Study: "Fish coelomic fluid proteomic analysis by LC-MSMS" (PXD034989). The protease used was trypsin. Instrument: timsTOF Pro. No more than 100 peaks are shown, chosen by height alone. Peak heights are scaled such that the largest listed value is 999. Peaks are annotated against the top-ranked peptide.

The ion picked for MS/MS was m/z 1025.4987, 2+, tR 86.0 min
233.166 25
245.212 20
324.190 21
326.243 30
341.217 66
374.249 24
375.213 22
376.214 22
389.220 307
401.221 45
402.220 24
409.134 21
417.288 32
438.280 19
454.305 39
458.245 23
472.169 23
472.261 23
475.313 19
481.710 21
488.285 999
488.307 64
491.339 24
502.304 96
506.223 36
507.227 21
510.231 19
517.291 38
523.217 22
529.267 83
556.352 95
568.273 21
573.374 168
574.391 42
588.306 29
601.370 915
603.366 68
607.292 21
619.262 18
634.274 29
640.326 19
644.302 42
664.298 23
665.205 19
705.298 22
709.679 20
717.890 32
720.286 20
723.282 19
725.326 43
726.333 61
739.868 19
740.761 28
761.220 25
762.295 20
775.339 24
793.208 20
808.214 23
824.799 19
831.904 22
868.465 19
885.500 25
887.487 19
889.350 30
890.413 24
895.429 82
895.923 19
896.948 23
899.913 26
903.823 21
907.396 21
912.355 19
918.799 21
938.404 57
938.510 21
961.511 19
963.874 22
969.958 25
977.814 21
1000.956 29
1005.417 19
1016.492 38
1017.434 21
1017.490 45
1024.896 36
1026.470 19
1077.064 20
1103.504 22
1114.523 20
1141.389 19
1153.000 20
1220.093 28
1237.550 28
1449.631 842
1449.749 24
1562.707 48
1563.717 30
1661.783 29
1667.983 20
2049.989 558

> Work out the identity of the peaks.
y3 +PER = 401.221; y4 +G = 458.245; y5 +A = 529.267; y6 +D = 644.302; y7 +M = 775.339; y8 +Y = 938.404; y11 +ADL = 1237.550; y13 +PD = 1449.631; y13^2 = 725.326; y14 +I = 1562.707; y15 +V = 1661.783; y16^2 +Q = 895.429; b3 +LFQ = 389.220; b4 +V = 488.285; b5 +I = 601.370; a2 = 233.166; a5 = 573.374; parent-18^2 = 1016.492; parent = 2049.989; int. QVI = 341.217; y16^2 isotope = 895.923; y14 isotope = 1563.717

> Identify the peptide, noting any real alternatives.
  LFQVIPDADLYMDAGPER (very strong, 99%)